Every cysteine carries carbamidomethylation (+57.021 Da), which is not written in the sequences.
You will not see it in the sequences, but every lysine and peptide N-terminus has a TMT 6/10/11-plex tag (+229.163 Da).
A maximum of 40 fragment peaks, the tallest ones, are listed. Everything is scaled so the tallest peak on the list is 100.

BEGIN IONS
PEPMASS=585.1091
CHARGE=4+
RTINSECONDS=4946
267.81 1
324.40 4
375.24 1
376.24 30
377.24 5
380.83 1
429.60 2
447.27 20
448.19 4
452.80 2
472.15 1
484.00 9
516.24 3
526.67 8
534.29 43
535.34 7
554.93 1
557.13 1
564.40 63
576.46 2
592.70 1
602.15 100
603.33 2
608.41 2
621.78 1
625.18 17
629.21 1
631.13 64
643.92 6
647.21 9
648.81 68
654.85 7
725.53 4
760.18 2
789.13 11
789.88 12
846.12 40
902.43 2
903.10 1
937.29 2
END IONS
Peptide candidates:
#1 FIGKPDVAYQLISAK (prob. 99%)
Modifications: only the fixed ones; Theoretical neutral mass: 2336.4076 Da; Mass error: -0.1 ppm; Matched intensity: 35%; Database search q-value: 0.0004; Source protein: Synaptosomal-associated protein 47 (Snap47, Q8R570); Taxon: Mus musculus; Order not fixed by the main ion series: I2-V7
Fragment matches: 324.40: y4²⁺; 376.24: y1; 377.24: b1; 447.27: y2; 448.19: y2 M+1; 516.24: y3-H2O; 526.67: y7²⁺; 534.29: y3; 535.34: y3 M+1; 608.41: b7²⁺; 643.92: b8²⁺; 647.21: y4; 725.53: b9²⁺; 789.88: b10²⁺; 846.12: b11²⁺

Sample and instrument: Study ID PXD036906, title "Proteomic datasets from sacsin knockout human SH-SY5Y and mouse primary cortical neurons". Sample from Mus musculus. Digestion: trypsin. Frag. method: CID. The fragment scans are low resolution (about ±0.5 m/z).